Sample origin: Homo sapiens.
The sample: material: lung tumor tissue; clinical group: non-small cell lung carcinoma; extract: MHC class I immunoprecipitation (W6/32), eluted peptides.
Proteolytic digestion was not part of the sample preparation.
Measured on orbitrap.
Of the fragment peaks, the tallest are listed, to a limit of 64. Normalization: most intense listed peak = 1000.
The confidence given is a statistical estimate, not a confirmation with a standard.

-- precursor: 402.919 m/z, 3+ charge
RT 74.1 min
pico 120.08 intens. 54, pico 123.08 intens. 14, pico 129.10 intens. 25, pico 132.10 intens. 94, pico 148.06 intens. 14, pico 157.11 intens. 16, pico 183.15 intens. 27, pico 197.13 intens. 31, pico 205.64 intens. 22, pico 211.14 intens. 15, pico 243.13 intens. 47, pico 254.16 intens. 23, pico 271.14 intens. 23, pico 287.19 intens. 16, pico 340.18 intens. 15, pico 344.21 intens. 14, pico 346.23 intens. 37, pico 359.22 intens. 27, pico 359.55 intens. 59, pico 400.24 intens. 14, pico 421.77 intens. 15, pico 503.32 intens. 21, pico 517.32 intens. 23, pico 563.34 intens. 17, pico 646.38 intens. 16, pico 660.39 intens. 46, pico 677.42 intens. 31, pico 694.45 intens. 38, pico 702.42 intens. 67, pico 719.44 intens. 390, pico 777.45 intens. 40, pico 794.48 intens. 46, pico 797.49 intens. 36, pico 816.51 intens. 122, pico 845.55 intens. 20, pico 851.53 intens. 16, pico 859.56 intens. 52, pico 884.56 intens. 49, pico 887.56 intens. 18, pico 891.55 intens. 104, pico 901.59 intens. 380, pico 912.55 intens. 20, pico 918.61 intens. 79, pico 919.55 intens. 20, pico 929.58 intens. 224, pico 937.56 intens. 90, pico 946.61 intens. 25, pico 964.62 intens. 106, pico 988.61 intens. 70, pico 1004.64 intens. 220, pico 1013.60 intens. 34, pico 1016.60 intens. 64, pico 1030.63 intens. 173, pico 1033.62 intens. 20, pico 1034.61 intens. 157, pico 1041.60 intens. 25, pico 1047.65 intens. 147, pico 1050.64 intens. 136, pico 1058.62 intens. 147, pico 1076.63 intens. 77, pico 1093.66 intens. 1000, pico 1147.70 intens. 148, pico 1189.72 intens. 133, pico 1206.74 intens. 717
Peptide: RPRGLRPLEL
Posterior probability: 99%
Runners-up: none
Mods: none
Elemental formula: C53H95N19O13
Theoretical neutral mass: 1205.7357 Da
Matched intensity: 34%
Backbone bonds with an ion: 5 of 9
Protein's organism: Homo sapiens
Peak assignments:
mz,ion
1206.74,prec
719.44,b6-NH3
929.58,b8-NH3
1058.62,b9-NH3
1050.64,y9
132.10,y1
918.61,a8
243.13,y2-H2O
797.49,y7
677.42,internal-PRGLRP
946.61,b8
254.16,b2
517.32,y9-NH3++
205.64,b3++
1033.62,y9-NH3
563.34,b5-NH3
340.18,internal-PLE